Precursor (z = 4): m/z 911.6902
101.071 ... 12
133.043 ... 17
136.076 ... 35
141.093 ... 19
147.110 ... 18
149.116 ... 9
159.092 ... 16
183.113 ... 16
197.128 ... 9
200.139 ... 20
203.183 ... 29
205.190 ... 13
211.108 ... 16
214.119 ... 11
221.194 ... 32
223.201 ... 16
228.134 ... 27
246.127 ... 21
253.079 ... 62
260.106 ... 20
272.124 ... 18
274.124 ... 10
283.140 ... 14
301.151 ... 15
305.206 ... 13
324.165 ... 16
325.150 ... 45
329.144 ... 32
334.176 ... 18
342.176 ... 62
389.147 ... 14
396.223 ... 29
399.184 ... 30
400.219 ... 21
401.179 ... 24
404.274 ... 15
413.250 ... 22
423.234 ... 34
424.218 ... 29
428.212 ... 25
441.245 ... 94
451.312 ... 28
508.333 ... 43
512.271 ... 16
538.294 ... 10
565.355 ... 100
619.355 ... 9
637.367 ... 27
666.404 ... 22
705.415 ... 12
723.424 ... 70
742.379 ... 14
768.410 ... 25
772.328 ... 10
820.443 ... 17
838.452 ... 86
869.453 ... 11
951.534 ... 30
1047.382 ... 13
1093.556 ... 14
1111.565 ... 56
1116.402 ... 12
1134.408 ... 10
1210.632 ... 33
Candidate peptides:
* QVNVPVMTNNDC(cam)DSVYGIVGDGVVC(cam)IDGTGGK(itraq8), 99%
Calculated mass: 3642.7271 Da | Intensity explained: 69% | Bonds covered: 16 of 31 | Protein match: chymotrypsin (chymotrypsin A, O18487) | Position in protein: 185-216 | Order not shown by the fragments: Q1-V2, N9-V23
Labelled peaks: 451.312 is y1 +K(itraq8); 508.333 is y2 +G; 565.355 is y3 +G; 666.404 is y4 +T; 723.424 is y5 +G; 838.452 is y6 +D; 951.534 is y7 +I; 1111.565 is y8 +C(cam); 1210.632 is y9 +V; 228.134 is b2 +QV; 342.176 is b3 +N; 441.245 is b4 +V; 538.294 is b5 +P; 637.367 is b6 +V; 768.410 is b7 +M; 869.453 is b8 +T; 705.415 is y5-H2O; 820.443 is y6-H2O; 1093.556 is y8-H2O; 211.108 is b2-NH3; 324.165 is b3-H2O; 325.150 is b3-NH3; 423.234 is b4-H2O; 424.218 is b4-NH3; 619.355 is b6-H2O; 101.071 is a1; 200.139 is a2; 413.250 is a4; 197.128 is int. VP; 214.119 is int. VN; 260.106 is int. VC(cam); 272.124 is int. VGD; 329.144 is int. VGDG; 334.176 is int. YGI; 389.147 is int. C(cam)ID; 133.043 is immonium C(cam); 136.076 is immonium Y

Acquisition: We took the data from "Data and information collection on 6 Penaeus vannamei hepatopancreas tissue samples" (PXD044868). The biological source of the sample is Penaeus vannamei. The peptides come from proteins digested with trypsin. Data were collected on Q Exactive HF.